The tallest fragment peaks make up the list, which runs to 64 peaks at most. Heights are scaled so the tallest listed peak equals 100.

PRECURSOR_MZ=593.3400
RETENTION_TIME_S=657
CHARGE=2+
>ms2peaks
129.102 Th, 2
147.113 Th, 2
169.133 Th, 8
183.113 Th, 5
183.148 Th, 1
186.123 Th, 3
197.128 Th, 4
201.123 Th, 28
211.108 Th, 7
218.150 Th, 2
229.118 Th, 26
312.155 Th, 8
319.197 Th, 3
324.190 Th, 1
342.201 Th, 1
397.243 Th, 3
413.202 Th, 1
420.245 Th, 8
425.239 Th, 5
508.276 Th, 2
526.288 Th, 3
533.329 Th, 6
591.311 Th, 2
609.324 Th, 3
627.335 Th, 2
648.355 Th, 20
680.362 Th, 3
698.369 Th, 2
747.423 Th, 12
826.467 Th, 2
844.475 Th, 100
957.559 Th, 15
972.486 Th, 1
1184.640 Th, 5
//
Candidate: EVLPVDITTAK
Probability: 99%
Next best: none found
Formula: C53H92N12O18
Theoretical neutral mass: 1184.6653 Da
Explained intensity: 89%
Cleavages seen: 9 of 10
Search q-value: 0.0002
Residues the ladder does not order: E1-V2
Annotation: y1-H2O at 129.102; y1 at 147.113; internal PV-CO at 169.133; internal PV at 197.128; a2 at 201.123; b2-H2O at 211.108; y2 at 218.150; b2 at 229.118; internal PVD at 312.155; y3 at 319.197; b3-H2O at 324.190; b3 at 342.201; y4 at 420.245; internal LPVD at 425.239; internal PVDIT at 526.288; y5 at 533.329; internal PVDITT at 627.335; y6 at 648.355; y7 at 747.423; y8-H2O at 826.467; y8 at 844.475; y9 at 957.559

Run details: Proteolysis was carried out with trypsin. The instrument used was Orbitrap Fusion Lumos.